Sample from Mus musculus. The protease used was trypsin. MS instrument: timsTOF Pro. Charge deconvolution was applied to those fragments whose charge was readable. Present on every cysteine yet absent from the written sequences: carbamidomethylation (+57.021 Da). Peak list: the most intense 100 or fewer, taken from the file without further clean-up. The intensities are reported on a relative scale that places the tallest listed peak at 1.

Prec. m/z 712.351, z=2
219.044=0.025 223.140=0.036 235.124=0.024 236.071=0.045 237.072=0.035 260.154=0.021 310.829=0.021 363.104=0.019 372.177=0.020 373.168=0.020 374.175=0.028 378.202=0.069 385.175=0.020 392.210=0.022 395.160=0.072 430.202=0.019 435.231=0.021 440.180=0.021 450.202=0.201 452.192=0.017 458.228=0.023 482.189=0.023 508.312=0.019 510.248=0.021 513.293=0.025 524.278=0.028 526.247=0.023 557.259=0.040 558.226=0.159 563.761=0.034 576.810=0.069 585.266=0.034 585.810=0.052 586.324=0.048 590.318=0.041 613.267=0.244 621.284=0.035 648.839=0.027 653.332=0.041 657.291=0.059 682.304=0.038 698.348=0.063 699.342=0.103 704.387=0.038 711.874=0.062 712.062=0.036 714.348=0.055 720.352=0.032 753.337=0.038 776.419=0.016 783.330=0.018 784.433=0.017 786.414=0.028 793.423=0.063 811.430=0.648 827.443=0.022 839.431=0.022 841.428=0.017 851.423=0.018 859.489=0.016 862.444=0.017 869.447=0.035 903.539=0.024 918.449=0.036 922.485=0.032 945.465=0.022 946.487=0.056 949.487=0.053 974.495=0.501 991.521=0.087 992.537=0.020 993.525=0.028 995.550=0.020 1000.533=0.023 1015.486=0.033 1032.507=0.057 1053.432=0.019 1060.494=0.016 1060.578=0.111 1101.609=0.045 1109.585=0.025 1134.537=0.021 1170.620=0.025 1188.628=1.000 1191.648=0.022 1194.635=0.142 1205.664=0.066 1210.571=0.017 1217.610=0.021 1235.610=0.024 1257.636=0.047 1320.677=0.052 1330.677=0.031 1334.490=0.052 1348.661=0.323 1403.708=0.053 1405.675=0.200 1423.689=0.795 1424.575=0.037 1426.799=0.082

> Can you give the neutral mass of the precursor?
Subtract 1.00728 from the m/z and multiply the result by 2: 1422.687 Da.

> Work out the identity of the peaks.
236.07 [y2 +CG]; 450.20 [y3 +K(+86.04)]; 613.27 [y4 +Y]; 839.43 [y6 +LI]; 1235.61 [y10]; 585.27 [b6]; 698.35 [b7 +L]; 811.43 [b8 +I]; 974.50 [b9 +Y]; 1188.63 [b10 +K(+86.04)]; 1348.66 [b11 +C]; 1217.61 [y10-H2O]; 793.42 [b8-H2O]; 1170.62 [b10-H2O]; 585.81 [b10-H2O 2+]; 1423.69 [p]; 378.20 [int YK(+86.04)]

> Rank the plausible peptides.
STTTGHLIYK(+86.04)CG (0.90)

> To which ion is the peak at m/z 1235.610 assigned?
For m/z 1235.610, the assignment is y10: the last 10 residues (TTGHLIYKCG), charge 1+.

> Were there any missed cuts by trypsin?
There are none.

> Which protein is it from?
Elongation factor 1-alpha 1 (Eef1a1, P10126), residues 21 to 32 (shared; other genes: 1).